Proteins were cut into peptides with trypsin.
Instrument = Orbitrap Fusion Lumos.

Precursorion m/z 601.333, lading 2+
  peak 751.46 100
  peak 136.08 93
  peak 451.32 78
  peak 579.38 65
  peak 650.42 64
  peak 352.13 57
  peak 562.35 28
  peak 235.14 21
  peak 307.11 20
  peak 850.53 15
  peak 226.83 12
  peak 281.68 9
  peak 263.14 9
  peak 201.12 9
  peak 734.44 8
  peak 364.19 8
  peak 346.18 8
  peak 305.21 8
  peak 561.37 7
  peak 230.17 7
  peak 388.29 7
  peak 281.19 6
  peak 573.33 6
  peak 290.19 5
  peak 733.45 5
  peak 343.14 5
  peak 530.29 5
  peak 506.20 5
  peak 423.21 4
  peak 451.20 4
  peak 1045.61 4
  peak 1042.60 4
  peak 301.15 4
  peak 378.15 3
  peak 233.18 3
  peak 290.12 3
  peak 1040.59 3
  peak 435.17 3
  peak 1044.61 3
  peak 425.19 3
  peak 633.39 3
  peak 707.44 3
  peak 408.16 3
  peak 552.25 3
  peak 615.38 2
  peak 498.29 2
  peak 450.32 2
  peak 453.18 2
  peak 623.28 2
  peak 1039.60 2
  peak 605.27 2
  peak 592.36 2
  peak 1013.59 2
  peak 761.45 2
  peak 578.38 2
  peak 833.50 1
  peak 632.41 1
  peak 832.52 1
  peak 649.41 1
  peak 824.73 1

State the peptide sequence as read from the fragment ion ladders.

Converting the precursor at m/z 601.333 (2+) to neutral mass gives 1200.651 Da.

y ladder as read from the C-terminus, with water plus a proton (19.018) as the base:
y1 451.32: +432.30 = K(+304.21)
y2 579.38: +128.06 = Q
y3 650.42: +71.04 = A
y4 751.46: +101.04 = T
y5 850.53: +99.07 = V
y6 1013.59: +163.06 = Y
Between the last y ion and the whole peptide (MH+): 188.07 = a mass that would fit G + M, or S + T

b series | from N-terminus | start H+ (1.007):
b? 352.13: +351.12 = a gap that this step does not resolve
b? 451.20: +99.07 = V
b? 552.25: +101.05 = T
b? 623.28: +71.03 = A
The last b ion falls 560.37 short of MH+ minus water, which corresponds to a mass that would fit K(+304.21) + Q

From these steps alone: {188.07}YVTAQK[TMTpro].

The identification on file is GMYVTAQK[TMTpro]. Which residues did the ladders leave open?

GM weighs 188.062, for the gap of 188.07.
Peptide mass: 1200.650 Da (calculated).

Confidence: 99%
Labelled peaks:
| m/z | ion |
|---|---|
| 136.08 | imm. Y |
| 201.12 | VT internal |
| 235.14 | YV-CO internal |
| 263.14 | YV internal |
| 301.15 | TAQ internal |
| 305.21 | whole tag |
| 346.18 | YVT-H2O internal |
| 352.13 | b3 |
| 364.19 | YVT internal |
| 423.21 | a4 |
| 451.20 | b4 |
| 451.32 | y1 |
| 498.29 | y6-H2O++ |
| 552.25 | b5 |
| 561.37 | y2-H2O |
| 562.35 | y2-NH3 |
| 579.38 | y2 |
| 605.27 | b6-H2O |
| 623.28 | b6 |
| 632.41 | y3-H2O |
| 633.39 | y3-NH3 |
| 650.42 | y3 |
| 733.45 | y4-H2O |
| 734.44 | y4-NH3 |
| 751.46 | y4 |
| 832.52 | y5-H2O |
| 833.50 | y5-NH3 |
| 850.53 | y5 |
| 1013.59 | y6 |